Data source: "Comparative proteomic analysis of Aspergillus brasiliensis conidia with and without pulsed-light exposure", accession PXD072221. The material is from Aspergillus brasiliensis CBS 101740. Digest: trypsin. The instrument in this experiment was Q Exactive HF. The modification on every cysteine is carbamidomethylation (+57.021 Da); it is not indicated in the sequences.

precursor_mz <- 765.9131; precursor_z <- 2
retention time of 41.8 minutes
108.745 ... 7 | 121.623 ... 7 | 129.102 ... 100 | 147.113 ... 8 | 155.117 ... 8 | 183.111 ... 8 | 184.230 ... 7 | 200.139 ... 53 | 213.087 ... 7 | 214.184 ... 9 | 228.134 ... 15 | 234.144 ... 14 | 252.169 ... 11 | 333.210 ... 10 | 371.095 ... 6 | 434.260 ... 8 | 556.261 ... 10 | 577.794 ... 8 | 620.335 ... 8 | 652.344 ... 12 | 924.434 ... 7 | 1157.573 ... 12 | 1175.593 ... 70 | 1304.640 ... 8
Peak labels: y1 +K 147.11; y2 +S 234.14; y3 +V 333.21; y4 +T 434.26; y5 +W 620.34; y10 1175.59; y11 2+ +K 652.34; b2 +NL 228.13; y1-H2O 129.10; y10-H2O 1157.57; a2 200.14; int(PD) 213.09; int(PDTEI) 556.26
Hits:
#1 NLKPDTEIWTVSK, 0.99
Explained intensity: 79%; Bonds covered: 7 of 12; From protein: CENP-V/GFA domain-containing protein (ASPBRDRAFT_131017, A0A1L9UD32); Protein's organism: Aspergillus brasiliensis; Neutral mass: 1529.812 Da